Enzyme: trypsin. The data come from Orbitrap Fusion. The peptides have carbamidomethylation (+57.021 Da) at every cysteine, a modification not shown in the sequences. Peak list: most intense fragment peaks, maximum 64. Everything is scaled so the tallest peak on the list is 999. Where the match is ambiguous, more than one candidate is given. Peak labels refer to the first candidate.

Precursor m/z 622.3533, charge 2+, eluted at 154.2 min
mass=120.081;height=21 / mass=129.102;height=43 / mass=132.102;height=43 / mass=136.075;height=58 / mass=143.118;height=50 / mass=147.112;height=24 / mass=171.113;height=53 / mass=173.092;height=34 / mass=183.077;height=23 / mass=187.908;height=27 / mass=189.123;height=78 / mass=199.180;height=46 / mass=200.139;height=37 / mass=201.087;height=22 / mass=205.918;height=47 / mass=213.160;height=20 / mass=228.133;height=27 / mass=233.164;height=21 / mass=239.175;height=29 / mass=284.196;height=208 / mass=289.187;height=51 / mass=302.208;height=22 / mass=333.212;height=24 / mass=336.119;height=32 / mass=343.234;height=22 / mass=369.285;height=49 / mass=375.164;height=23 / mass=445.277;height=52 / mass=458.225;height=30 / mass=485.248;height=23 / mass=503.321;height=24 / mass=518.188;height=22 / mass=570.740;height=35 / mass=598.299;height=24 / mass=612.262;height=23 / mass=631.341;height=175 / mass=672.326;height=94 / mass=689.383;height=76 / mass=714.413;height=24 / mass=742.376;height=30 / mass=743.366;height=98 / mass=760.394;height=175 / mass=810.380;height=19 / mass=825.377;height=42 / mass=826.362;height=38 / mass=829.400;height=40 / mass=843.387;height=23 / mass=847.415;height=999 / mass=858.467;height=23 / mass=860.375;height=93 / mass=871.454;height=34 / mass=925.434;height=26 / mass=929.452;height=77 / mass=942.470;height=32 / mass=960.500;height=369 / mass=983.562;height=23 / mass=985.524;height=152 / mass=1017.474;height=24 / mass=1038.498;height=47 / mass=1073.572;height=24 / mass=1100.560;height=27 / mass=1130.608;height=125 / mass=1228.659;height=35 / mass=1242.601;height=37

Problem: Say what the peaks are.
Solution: 147.112: y1 +K | 289.187: y3 +AA | 445.277: y5 +GV | 631.341: y7 +GE | 847.415: y9 +SE | 960.500: y10 +I | 1130.608: y12 +GL | 171.113: b2 +LG | 284.196: b3 +L | 129.102: y1-18 | 200.139: y2-18 | 742.376: y8-18 | 829.400: y9-18 | 143.118: a2 | 228.133: int. GVA

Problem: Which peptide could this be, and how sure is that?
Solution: LGLISEGEGVAAK [very likely]

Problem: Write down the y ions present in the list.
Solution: y1, y3, y5, y7, y9, y10 and y12.

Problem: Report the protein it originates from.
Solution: NDP-hexose 4-ketoreductase (CYJ22_02020, A0A2I1I2D4), residues 39 to 51; the same sequence is also encoded elsewhere (other genes: 3).

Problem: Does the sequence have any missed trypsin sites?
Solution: Zero missed sites.